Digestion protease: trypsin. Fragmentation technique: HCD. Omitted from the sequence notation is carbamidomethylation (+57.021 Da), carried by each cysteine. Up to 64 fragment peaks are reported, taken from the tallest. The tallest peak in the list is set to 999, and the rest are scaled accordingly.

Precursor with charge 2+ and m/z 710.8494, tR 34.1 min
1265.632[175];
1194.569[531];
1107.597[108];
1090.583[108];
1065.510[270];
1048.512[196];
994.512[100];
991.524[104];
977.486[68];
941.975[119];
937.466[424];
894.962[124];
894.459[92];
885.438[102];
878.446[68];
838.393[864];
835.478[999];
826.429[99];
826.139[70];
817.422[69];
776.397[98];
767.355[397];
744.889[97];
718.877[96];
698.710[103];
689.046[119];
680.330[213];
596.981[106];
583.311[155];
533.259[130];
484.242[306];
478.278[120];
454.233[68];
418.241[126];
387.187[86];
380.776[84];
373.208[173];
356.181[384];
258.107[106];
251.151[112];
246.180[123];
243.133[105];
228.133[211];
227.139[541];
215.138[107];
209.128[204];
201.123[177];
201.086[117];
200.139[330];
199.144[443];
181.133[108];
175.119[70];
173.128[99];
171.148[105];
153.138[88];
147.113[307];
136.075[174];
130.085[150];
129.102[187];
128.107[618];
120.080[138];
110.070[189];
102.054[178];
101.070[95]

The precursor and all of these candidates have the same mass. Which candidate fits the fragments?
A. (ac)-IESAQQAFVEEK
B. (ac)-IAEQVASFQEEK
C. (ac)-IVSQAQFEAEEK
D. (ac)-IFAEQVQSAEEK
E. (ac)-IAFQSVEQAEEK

B, sequence (ac)-IAEQVASFQEEK.

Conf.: secure, 99%
Peak labels:
y1+ 147.113
y4+ 533.259
y5+ 680.330
y6+ 767.355
y7+ 838.393
y8+ 937.466
y9+ 1065.510
y10+ 1194.569
b2+ 227.139
b3+ 356.181
b4+ 484.242
b5+ 583.311
y1-H2O+ 129.102
y1-NH3+ 130.085
y3-H2O+ 387.187
y9-NH3+ 1048.512
b2-H2O+ 209.128
a1+ 128.107
a2+ 199.144
int. QV-CO 200.139
int. AE 201.086
int. QV 228.133
int. EQ 258.107
Q immonium 101.070
E immonium 102.054
F immonium 120.080